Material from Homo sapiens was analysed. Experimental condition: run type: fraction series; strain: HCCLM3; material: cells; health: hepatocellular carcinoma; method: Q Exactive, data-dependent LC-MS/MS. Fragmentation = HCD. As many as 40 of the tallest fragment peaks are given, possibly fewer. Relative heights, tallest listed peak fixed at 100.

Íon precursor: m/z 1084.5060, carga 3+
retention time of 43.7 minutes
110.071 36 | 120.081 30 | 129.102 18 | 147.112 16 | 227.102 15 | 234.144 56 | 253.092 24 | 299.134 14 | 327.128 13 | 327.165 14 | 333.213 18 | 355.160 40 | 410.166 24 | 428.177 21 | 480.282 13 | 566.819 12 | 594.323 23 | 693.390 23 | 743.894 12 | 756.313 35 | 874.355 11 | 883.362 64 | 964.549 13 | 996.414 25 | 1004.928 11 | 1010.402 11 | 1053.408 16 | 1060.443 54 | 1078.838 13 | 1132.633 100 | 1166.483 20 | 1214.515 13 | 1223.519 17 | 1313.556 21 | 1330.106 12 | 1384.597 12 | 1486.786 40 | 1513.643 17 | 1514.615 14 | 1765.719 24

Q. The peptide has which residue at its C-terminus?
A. K = lysine.

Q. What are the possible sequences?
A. (-17.03)-QGSATDNVC(+57.02)HLFAEHDPEQPASAIVNFVSK [firm]

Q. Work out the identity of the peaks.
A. Imm-H at 110.071 | Imm-F at 120.081 | y1-H2O at 129.102 | y1 at 147.112 | internal PE at 227.102 | y2 at 234.144 | internal HD at 253.092 | a4 at 299.134 | b4 at 327.128 | internal PASA at 327.165 | y3 at 333.213 | internal PEQ at 355.160 | b5-H2O at 410.166 | b5 at 428.177 | y4 at 480.282 | y11++ at 566.819 | y5 at 594.323 | y6 at 693.390 | y14++ at 743.894 | b8 at 756.313 | b16-H2O++ at 874.355 | b16++ at 883.362 | y9 at 964.549 | b18++ at 996.414 | b10 at 1053.408 | b19++ at 1060.443 | prec-NH3+++ at 1078.838 | y11 at 1132.633 | b11 at 1166.483 | b23-H2O++ at 1214.515 | b23++ at 1223.519 | b12 at 1313.556 | b13 at 1384.597 | y14 at 1486.786 | b14 at 1513.643 | b16 at 1765.719

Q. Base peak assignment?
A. m/z 1132.633 represents y11, namely the last 11 residues (PASAIVNFVSK), charge 1+.

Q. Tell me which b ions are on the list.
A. b4, b5, b8, b10, b11, b12, b13, b14, b16, b18, b19 and b23.